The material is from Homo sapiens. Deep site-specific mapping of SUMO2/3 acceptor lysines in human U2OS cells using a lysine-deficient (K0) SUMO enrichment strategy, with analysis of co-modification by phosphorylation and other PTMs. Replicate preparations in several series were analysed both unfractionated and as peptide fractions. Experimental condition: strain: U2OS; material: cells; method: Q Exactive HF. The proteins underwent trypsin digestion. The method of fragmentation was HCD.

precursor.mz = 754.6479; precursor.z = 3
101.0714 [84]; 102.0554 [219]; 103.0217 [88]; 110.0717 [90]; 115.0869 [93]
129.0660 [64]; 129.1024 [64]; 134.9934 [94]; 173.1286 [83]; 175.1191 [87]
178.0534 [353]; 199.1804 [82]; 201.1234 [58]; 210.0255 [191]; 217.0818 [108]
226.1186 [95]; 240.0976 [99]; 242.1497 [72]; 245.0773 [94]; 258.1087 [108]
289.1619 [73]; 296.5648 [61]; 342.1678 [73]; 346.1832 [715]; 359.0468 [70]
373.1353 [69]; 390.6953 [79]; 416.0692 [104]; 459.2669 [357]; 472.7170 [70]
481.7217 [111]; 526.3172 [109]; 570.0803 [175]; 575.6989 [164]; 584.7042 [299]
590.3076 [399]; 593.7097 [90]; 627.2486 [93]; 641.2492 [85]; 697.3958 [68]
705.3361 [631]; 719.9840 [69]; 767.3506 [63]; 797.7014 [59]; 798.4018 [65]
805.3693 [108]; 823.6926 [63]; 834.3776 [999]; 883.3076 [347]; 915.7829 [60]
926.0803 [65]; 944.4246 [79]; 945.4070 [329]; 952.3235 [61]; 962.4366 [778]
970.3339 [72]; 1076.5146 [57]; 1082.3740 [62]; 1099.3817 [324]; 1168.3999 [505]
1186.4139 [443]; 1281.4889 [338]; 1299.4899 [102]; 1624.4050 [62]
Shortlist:
- DEENHEESESLQEDMLGNR via the M+1 peak: good, 90%
Share of listed intensity explained: 74%; Protein match: Cell division cycle and apoptosis regulator protein 1 (CCAR1, Q8IX12); Measured neutral mass: 2260.922 Da (M+1 peak); Residues the ladder does not order: D1-E2, E3-E7
Peak annotations: 175.1191 y1 | 289.1619 y2 | 346.1832 y3 | 459.2669 y4 | 590.3076 y5 | 705.3361 y6 | 834.3776 y7 | 962.4366 y8 | 481.7217 y8^2+ | 245.0773 b2 | 883.3076 b7 | 970.3339 b8 | 1099.3817 b9 | 1186.4139 b10 | 593.7097 b10^2+ | 1299.4899 b11 | 945.4070 y8-17 | 472.7170 y8-18^2+ | 952.3235 b8-18 | 1168.3999 b10-18 | 584.7042 b10-18^2+ | 1281.4889 b11-18 | 641.2492 b11-18^2+ | 217.0818 a2 | 173.1286 int(SL-28) | 201.1234 int(SL) | 240.0976 int(QE-18) | 242.1497 int(LQ) | 258.1087 int(QE) | 373.1353 int(EEN) | 101.0714 immonium Q | 102.0554 immonium E | 110.0717 immonium H